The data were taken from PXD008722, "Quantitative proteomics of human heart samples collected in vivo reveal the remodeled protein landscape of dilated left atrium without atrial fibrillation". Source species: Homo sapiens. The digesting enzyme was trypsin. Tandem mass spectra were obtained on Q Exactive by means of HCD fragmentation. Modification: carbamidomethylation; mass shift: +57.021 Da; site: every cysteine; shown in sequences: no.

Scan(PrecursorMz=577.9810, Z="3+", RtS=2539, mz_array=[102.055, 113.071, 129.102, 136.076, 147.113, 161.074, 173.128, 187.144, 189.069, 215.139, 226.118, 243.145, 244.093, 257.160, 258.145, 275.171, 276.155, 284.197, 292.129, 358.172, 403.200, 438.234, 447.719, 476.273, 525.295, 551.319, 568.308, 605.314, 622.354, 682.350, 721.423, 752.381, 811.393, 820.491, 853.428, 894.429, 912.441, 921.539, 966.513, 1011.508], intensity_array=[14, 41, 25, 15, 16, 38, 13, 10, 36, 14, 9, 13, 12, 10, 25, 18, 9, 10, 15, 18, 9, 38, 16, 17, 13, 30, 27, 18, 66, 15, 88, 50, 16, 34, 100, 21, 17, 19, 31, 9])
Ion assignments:
102.055 → immonium E
113.071 → b2-H2O++
129.102 → y1-H2O+
136.076 → immonium Y
147.113 → y1+
226.118 → b2-NH3+
243.145 → b2+
244.093 → int(NE)
257.160 → y2-H2O+
258.145 → y2-NH3+
275.171 → y2+
284.197 → int(VAL)
292.129 → int(YQ)
358.172 → b3+
438.234 → y3+
447.719 → b8-H2O++
551.319 → y4+
568.308 → b5+
622.354 → y5+
682.350 → b6+
721.423 → y6+
811.393 → b7+
820.491 → y7+
894.429 → b8-H2O+
912.441 → b8+
921.539 → y8+
1011.508 → b9+
Rank 1: NKDPLNETVVALYQK (confidence 0.99)
Molecular formula: C77H126N20O25
Mass error: +0.5 ppm
Share of listed intensity explained: 64%
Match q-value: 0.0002
Protein match: Myosin-6 (MYH6, P13533)
Residues: 598-612
Order not shown by the fragments: N1-K2, P4-L5
Another precursor seems to contribute: GMITFESIEK/2 at m/z 577.79, with b2+ 189.069, y2+ 276.155, b4+ 403.200, y4+ 476.273, y5+ 605.314, y6+ 752.381, y7+ 853.428, y8+ 966.513